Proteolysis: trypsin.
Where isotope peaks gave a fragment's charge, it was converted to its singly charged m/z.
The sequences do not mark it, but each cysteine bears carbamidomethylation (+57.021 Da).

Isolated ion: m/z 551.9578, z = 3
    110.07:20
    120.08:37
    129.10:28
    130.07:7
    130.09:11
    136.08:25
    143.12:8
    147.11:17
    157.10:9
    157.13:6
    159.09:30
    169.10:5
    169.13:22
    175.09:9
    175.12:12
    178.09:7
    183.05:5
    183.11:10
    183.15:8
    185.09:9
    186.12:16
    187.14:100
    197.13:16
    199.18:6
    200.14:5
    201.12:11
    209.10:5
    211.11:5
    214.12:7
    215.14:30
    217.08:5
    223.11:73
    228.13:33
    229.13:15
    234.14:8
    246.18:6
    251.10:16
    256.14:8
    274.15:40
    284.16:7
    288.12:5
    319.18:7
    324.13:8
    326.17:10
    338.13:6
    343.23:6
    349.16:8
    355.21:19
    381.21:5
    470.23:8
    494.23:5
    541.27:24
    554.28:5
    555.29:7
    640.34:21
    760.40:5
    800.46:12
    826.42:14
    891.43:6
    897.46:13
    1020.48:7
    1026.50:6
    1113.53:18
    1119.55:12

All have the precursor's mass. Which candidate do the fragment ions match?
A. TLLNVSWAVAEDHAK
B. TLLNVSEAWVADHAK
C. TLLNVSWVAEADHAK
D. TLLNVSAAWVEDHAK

TLLNVSEAWVADHAK, choice B.

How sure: very high, 99%
Assignments: 147.11 = y1; 355.21 = y3; 470.23 = y4; 541.27 = y5; 640.34 = y6; 826.42 = y7; 897.46 = y8; 1026.50 = y9; 1113.53 = y10; 215.14 = b2; 129.10 = y1-18; 130.09 = y1-17; 200.14 = y2-18; 201.12 = y2-17; 197.13 = b2-18; 187.14 = a2; 288.12 = int. SEA; 324.13 = int. ADH; 110.07 = immonium H; 159.09 = immonium W